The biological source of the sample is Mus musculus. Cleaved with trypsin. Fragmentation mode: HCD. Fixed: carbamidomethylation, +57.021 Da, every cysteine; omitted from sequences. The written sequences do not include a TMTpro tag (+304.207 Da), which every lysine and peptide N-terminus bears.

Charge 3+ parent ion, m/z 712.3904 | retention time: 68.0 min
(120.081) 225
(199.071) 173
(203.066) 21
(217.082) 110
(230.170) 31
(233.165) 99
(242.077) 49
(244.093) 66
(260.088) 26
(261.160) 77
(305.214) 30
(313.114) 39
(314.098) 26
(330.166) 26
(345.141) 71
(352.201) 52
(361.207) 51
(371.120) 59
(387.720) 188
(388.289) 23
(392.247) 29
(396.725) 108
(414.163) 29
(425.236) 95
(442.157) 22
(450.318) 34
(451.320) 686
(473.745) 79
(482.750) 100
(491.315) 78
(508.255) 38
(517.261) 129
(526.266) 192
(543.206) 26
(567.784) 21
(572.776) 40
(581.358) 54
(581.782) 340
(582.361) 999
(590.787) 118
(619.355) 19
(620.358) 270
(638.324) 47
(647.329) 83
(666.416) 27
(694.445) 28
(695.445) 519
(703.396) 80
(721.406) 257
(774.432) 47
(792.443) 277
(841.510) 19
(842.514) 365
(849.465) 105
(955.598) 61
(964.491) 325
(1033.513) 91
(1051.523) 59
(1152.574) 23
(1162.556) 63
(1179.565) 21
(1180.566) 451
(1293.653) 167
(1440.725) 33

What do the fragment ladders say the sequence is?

For the precursor at m/z 712.3904 in charge state 3+, the neutral mass is 2134.149 Da.

From the C-terminus, the y series, with water plus one proton (19.018) as its origin:
y1 451.320: +432.302 = K(+304.21)
y2 582.361: +131.041 = M
y3 695.445: +113.084 = L/I
y4 842.514: +147.069 = F
y5 955.598: +113.084 = L/I
Step from the last y ion to MH+: 1179.56 = a gap, left open

b series read N-terminus first; origin at a proton (1.007):
b1 392.247: +391.240 = S with the terminal +304.21
b2 491.315: +99.068 = V
b3 620.358: +129.043 = E
b4 721.406: +101.048 = T
b5 792.443: +71.037 = A
b6 849.465: +57.022 = G
b7 964.491: +115.026 = D
b8 1051.523: +87.032 = S
b9 1180.566: +129.043 = E
b10 1293.653: +113.087 = L/I
b11 1440.725: +147.072 = F
The whole peptide (MH+ - H2O) lies 676.42 above the last b ion, matching a gap, left open

matched_peptide = SVETAGDSELFLMK; calculated_mass = 2134.148 Da. The mass differences alone cannot distinguish L from I.

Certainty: 0.99
Assigned peaks:
120.081,imm(F)
199.071,int SE-H2O
203.066,int DS
217.082,int SE
233.165,int LF-CO
242.077,int GDS-H2O
244.093,int AGD
260.088,int GDS
261.160,int LF
305.214,tag ion
330.166,int VET
345.141,int TAGD
392.247,b1
451.320,y1
491.315,b2
582.361,y2
620.358,b3
695.445,y3
703.396,b4-H2O
721.406,b4
774.432,b5-H2O
792.443,b5
842.514,y4
849.465,b6
955.598,y5
964.491,b7
1033.513,b8-H2O
1051.523,b8
1152.574,a9
1162.556,b9-H2O
1180.566,b9
1293.653,b10
1440.725,b11